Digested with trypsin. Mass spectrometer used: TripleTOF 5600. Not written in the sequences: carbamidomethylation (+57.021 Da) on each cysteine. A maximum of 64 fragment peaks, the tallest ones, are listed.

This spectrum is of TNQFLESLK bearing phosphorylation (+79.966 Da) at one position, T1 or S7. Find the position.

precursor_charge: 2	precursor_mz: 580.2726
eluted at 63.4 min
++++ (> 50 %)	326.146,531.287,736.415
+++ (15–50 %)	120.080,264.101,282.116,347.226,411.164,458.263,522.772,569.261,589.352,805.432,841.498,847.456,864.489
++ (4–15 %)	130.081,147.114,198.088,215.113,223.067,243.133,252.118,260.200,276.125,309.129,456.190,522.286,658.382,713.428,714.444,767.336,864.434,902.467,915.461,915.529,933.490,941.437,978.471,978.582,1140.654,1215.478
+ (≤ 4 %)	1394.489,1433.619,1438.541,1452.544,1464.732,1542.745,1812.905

Ion evidence (y3+ at 347.226, y6+ at 736.415 and y7+ at 864.489) fits T1, not S7. The peptide is T(+79.97)NQFLESLK, with the modification on T1.

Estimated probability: 99%
Matched peaks: 120.080 Imm-F | 147.114 y1+ | 198.088 b2-H3PO4+ | 243.133 internal-LE | 260.200 y2+ | 326.146 b3-H3PO4+ | 347.226 y3+ | 458.263 y4-H2O+ | 531.287 precursor-H3PO4++ | 589.352 y5+ | 736.415 y6+ | 847.456 y7-NH3+ | 864.489 y7+ | 915.461 b8-H3PO4+